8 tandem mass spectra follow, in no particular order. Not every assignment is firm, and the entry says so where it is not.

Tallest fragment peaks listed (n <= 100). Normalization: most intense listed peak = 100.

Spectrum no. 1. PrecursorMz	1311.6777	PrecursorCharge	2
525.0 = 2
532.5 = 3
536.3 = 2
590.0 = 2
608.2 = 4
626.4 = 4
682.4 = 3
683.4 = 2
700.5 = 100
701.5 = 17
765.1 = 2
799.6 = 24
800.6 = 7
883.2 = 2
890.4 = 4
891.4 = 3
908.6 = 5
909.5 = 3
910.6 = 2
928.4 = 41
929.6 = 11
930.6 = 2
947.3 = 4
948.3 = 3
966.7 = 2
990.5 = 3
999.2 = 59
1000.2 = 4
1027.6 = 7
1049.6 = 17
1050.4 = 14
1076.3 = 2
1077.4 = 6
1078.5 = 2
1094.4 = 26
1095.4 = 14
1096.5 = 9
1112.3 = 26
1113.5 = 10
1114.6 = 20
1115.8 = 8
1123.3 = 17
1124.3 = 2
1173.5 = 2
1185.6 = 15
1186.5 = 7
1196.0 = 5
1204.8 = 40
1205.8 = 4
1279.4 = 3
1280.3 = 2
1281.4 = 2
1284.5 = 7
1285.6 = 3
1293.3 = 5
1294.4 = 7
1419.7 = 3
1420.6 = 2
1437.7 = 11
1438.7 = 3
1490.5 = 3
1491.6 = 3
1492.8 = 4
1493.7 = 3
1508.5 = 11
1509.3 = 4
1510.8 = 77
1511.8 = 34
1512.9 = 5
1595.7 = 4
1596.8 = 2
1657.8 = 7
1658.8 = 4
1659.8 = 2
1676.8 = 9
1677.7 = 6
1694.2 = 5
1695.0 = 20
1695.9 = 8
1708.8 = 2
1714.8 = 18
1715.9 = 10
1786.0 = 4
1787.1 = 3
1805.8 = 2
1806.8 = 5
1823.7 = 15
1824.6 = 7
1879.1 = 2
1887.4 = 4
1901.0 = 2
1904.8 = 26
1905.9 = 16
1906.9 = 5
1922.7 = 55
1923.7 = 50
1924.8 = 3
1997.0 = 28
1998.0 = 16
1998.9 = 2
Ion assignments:
700.5  y7
799.6  y8 +V
928.4  y9 +E
1027.6  y10 +V
1114.6  y11 +S
1185.6  y12 +A
1510.8  y15 +PEV
1657.8  y16 +F
1714.8  y17 +G
1786.0  y18 +A
1997.0  y20 +PN
999.2  y20++
1049.6  y21++ +T
1123.3  y22++ +F
1204.8  y23++ +Y
626.4  b5
908.6  b8 +PNA
1112.3  b10 +GF
1437.7  b13 +PEV
1508.5  b14 +A
1595.7  b15 +S
1695.0  b16 +V
1823.7  b17 +E
1922.7  b18 +V
682.4  y7-H2O
1492.8  y15-H2O
608.2  b5-H2O
890.4  b8-H2O
947.3  b9-H2O
1094.4  b10-H2O
1419.7  b13-H2O
1490.5  b14-H2O
1491.6  b14-NH3
1676.8  b16-H2O
1805.8  b17-H2O
1806.8  b17-NH3
1904.8  b18-H2O
701.5  y7 iso1
800.6  y8 iso1
909.5  b8 iso1
929.6  y9 iso1
1113.5  b10 iso1
1115.8  y11 iso1
1186.5  y12 iso1
1438.7  b13 iso1
1511.8  y15 iso1
1596.8  b15 iso1
1658.8  y16 iso1
1695.9  b16 iso1
1715.9  y17 iso1
1787.1  y18 iso1
1824.6  b17 iso1
1923.7  b18 iso1
1998.0  y20 iso1
What it could be: {"TIYFTPNAGFPEVASVEVPAGQSIK": "99%"}
Calculated mass: 2621.3377 Da | Explained intensity: 83% | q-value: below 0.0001

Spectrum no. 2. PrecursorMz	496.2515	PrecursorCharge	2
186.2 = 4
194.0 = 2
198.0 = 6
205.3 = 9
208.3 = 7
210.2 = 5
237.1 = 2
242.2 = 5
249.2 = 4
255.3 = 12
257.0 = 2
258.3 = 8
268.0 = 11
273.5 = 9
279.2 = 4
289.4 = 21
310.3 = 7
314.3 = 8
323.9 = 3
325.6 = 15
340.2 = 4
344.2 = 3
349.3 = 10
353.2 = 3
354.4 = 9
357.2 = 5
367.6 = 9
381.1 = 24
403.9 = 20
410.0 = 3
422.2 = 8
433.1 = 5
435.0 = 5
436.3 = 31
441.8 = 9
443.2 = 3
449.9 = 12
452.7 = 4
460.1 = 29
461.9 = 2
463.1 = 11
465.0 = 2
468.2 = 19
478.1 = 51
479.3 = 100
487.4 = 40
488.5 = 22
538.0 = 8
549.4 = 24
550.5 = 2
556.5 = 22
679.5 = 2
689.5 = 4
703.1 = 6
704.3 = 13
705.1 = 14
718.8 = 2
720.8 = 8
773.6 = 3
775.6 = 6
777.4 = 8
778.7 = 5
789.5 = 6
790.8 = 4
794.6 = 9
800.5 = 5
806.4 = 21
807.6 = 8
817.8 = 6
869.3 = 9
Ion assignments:
289.4  y2 +NR
436.3  y3 +F
549.4  y4 +L
806.4  y6 +QE
403.9  y6++
186.2  b2 +GQ
314.3  b3 +Q
443.2  b4 +E
556.5  b5 +L
800.5  b7-NH3
487.4  precursor-H2O++
550.5  y4 iso1
What it could be: {"GQQELFNR": "99%"}
Calculated mass: 990.4883 Da | Explained intensity: 26% | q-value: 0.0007

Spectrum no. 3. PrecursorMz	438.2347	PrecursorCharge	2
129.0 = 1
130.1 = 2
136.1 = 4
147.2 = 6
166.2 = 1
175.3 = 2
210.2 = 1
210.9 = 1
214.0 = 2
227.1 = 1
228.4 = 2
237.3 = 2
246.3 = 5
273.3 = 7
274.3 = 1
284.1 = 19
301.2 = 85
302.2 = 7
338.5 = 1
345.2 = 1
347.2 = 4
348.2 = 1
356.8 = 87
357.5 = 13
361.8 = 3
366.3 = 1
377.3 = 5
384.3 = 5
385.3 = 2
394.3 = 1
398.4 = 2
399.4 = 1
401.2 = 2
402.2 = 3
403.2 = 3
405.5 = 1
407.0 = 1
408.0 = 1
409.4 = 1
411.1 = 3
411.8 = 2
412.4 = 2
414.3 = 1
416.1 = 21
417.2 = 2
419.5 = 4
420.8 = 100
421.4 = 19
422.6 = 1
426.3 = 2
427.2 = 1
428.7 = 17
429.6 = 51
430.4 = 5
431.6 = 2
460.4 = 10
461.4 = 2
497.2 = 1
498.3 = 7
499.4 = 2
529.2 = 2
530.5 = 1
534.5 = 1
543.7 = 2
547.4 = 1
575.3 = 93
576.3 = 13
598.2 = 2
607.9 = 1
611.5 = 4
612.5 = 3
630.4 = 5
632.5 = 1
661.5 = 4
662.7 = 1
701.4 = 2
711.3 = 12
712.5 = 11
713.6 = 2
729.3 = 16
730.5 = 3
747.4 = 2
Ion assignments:
147.2  y1 +K
246.3  y2 +V
347.2  y3 +T
460.4  y4 +I
575.3  y5 +D
712.5  y6 +H
356.8  y6++
301.2  b2 +YH
416.1  b3 +D
529.2  b4 +I
630.4  b5 +T
729.3  b6 +V
130.1  y1-NH3
284.1  b2-NH3
711.3  b6-H2O
273.3  a2
429.6  precursor-H2O++
417.2  b3 iso1
461.4  y4 iso1
576.3  y5 iso1
713.6  y6 iso1
730.5  b6 iso1
What it could be: {"YHDITVK": "99%"}
Calculated mass: 874.4549 Da | Explained intensity: 63% | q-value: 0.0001

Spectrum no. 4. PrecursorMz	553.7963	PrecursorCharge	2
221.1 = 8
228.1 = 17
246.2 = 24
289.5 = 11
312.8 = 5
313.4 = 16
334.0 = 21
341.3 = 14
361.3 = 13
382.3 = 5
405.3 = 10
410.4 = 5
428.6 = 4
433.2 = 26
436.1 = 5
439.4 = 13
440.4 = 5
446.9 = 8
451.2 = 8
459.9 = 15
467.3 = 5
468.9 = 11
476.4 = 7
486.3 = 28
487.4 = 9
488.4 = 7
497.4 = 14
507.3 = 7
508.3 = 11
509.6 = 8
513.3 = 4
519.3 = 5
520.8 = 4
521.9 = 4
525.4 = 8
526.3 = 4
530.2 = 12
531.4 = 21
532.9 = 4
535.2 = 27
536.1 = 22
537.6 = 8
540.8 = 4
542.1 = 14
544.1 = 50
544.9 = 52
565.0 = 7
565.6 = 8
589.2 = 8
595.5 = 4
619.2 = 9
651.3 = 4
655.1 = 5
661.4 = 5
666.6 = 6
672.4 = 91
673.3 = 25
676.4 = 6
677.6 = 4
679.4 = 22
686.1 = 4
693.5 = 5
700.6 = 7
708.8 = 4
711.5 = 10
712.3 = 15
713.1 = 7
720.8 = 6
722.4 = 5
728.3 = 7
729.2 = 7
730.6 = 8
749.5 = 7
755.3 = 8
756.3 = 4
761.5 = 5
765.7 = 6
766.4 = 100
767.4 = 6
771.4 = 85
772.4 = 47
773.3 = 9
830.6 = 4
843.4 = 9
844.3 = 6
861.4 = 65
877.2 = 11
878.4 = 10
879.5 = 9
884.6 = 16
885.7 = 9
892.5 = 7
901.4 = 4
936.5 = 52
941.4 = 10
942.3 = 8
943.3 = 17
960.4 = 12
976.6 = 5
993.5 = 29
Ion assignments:
246.2  y2 +VK
361.3  y3 +D
508.3  y4 +F
679.4  y6 +NG
766.4  y7 +S
936.5  y9 +GL
468.9  y9++
993.5  y10 +G
497.4  y10++
228.1  b3 +IGG
341.3  b4 +L
861.4  b9
960.4  b10 +V
661.4  y6-H2O
976.6  y10-NH3
728.3  b8-H2O
843.4  b9-H2O
544.9  precursor-H2O++
767.4  y7 iso1
844.3  b9-H2O iso1
What it could be: {"IGGLSNGFDVK": "99%"}
Calculated mass: 1105.5768 Da | Explained intensity: 33% | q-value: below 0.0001

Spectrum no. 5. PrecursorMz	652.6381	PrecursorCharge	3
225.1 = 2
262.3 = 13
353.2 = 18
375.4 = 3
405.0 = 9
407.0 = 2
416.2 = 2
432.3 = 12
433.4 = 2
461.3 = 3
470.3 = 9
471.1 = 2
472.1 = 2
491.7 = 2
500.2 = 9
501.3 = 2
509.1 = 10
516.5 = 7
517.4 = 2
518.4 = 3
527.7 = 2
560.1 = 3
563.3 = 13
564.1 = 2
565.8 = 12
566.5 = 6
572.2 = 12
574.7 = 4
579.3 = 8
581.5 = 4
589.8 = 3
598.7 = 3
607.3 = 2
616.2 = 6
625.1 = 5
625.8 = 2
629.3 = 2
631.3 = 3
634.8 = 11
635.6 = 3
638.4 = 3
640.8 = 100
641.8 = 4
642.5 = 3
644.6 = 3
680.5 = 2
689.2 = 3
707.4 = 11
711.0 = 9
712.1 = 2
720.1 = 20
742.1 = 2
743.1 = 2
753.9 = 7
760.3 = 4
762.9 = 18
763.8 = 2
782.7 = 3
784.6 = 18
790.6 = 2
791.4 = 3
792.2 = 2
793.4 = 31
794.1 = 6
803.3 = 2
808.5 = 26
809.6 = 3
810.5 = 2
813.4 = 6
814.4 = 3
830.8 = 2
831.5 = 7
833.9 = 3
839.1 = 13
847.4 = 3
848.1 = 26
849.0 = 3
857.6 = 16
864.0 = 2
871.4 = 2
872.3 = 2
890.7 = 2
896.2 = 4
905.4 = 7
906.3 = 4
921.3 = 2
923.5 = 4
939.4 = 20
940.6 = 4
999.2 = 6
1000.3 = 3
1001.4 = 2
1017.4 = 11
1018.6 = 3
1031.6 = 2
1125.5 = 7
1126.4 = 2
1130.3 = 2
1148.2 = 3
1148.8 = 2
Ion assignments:
262.3  y2 +DK
375.4  y3 +I
432.3  y4 +G
579.3  y5 +M[Oxidation]
707.4  y6 +Q
808.5  y7 +T
405.0  y7++
939.4  y8 +M
470.3  y8++
1125.5  y9 +W
563.3  y9++
720.1  y12++ +NQA
793.4  y13++ +F
857.6  y14++ +Q
518.4  b4
760.3  b6 +NQ
831.5  b7 +A
762.9  b12++
848.1  b14++ +GI
711.0  y12-H2O++
784.6  y13-H2O++
353.2  b3-H2O
813.4  b7-H2O
565.8  b9-H2O++
839.1  b14-H2O++
433.4  y4 iso1
809.6  y7 iso1
940.6  y8 iso1
1126.4  y9 iso1
What it could be: {"EIQFNQAWMTQM[Oxidation]GIDK": "99%"}
Calculated mass: 1954.8917 Da | Explained intensity: 50% | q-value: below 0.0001

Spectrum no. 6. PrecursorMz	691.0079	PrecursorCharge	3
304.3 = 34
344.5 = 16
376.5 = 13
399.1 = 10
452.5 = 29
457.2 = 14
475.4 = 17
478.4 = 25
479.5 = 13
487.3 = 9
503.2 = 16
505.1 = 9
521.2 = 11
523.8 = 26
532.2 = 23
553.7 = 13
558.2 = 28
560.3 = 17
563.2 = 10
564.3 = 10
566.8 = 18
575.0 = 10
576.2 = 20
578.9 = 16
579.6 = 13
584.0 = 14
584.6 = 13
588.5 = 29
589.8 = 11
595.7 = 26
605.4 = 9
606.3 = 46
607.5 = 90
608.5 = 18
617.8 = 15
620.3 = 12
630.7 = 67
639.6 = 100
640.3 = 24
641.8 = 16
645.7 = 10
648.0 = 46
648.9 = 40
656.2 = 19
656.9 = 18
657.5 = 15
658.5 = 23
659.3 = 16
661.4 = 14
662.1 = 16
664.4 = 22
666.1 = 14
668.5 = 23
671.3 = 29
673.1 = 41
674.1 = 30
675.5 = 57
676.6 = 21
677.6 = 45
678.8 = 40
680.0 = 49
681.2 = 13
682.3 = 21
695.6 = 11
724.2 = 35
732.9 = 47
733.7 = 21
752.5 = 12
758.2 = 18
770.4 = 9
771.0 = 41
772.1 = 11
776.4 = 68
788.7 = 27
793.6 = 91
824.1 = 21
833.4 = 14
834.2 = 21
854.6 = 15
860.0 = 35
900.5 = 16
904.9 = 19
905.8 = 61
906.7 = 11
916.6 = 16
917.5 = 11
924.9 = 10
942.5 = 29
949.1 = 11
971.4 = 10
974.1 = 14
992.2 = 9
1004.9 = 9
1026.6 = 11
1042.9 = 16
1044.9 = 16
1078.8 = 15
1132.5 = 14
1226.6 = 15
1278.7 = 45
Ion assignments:
607.5  y5
793.6  y7 +VS
584.0  y11++
833.4  y16++
478.4  b5
606.3  b6 +Q
677.6  b7 +A
776.4  b8 +V
905.8  b9 +E
576.2  b12++ +SAS
1278.7  b13 +Q
732.9  b15++ +VS
949.1  b19++
724.2  b15-H2O++
639.6  b13++ or y12-H2O++
608.5  y5 iso1
906.7  b9 iso1
What it could be: {"TSFAAQAVESASQVSPSFTR": "99%"}
Calculated mass: 2070.0018 Da | Explained intensity: 31% | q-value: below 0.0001

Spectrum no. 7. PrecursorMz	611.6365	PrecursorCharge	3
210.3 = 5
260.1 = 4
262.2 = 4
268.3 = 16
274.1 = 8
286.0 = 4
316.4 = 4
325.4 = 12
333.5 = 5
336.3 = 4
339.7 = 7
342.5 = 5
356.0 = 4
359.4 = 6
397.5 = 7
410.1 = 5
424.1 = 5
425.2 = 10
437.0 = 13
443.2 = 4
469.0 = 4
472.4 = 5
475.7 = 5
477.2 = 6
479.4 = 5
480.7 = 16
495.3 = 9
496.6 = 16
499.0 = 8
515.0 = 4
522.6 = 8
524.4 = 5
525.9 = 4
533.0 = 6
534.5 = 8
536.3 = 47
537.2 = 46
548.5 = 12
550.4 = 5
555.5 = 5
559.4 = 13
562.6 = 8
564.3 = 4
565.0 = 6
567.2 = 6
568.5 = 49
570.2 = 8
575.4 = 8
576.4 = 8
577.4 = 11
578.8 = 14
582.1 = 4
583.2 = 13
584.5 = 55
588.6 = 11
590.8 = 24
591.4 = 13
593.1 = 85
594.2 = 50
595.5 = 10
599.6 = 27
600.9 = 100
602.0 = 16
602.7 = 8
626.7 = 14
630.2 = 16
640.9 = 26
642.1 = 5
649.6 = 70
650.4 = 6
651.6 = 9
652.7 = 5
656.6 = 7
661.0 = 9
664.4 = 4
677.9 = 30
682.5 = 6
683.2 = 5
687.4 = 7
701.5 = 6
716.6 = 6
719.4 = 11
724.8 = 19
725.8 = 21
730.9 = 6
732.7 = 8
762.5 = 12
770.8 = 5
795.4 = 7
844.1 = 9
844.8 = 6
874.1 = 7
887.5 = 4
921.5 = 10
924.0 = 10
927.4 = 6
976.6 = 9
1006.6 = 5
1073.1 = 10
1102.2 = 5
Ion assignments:
479.4  y5
536.3  y6 +G
325.4  y7++ +I
762.5  y8 +I
724.8  y14++
443.2  b8++
593.1  b10++ +WI
677.9  b12++ +IG
844.1  b16++
725.8  b14-H2O++
649.6  b11++ or y7
What it could be: {"NDRPGDETWIIGGGAFK": "80%", "none of these": "20%"}

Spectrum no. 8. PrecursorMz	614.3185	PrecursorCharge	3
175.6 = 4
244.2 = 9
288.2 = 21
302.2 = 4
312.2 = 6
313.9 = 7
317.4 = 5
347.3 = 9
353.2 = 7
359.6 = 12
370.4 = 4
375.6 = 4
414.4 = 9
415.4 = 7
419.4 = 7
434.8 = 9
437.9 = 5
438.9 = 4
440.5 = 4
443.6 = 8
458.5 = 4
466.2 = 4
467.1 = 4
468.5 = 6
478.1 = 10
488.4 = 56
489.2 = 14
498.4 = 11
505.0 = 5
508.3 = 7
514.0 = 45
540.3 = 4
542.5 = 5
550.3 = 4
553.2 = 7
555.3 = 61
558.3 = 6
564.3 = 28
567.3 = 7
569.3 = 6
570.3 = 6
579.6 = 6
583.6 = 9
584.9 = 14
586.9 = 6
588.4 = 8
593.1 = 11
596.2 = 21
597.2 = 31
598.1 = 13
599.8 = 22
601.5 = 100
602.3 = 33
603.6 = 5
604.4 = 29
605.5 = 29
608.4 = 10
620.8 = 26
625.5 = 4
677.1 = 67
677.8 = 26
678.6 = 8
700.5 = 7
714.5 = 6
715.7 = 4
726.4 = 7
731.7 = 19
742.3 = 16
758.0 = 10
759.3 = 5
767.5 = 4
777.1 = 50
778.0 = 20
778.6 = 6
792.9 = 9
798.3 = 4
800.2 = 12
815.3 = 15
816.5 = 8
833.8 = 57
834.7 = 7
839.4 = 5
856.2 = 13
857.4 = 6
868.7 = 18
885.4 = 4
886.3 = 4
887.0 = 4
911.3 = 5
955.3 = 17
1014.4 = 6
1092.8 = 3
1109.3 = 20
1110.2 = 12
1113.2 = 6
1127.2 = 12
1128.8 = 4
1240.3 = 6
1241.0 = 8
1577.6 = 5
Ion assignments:
288.2  y2 +LR
488.4  y4 +EA
601.5  y5 +L
714.5  y6 +I
815.3  y7 +T
856.2  b10
955.3  b11 +V
478.1  b11++
514.0  b12++ +A
564.3  b13++ +T
620.8  b14++ +I
677.1  b15++ +L
742.3  b16++ +E
777.1  b17++ +A
833.8  b18++ +L
839.4  b10-NH3
555.3  b13-H2O++
608.4  precursor-H2O+++
489.2  y4 iso1
602.3  y5 iso1
857.4  b10 iso1
What it could be: {"APGADDNASGVATILEALR": "99%"}
Calculated mass: 1839.9327 Da | Explained intensity: 49% | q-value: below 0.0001

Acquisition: Organism(s): Verticillium longisporum. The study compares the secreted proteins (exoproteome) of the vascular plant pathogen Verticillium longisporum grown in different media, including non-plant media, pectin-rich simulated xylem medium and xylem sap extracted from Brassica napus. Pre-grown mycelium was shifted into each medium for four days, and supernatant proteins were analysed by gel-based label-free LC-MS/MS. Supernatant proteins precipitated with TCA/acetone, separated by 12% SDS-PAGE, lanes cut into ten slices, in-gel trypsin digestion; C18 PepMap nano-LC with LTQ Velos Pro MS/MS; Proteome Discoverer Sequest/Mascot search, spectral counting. Digestion was done with trypsin. Which instrument and fragmentation? LTQ Orbitrap Velos and CID. Low-resolution MS/MS; allow 0.5 m/z on fragment masses.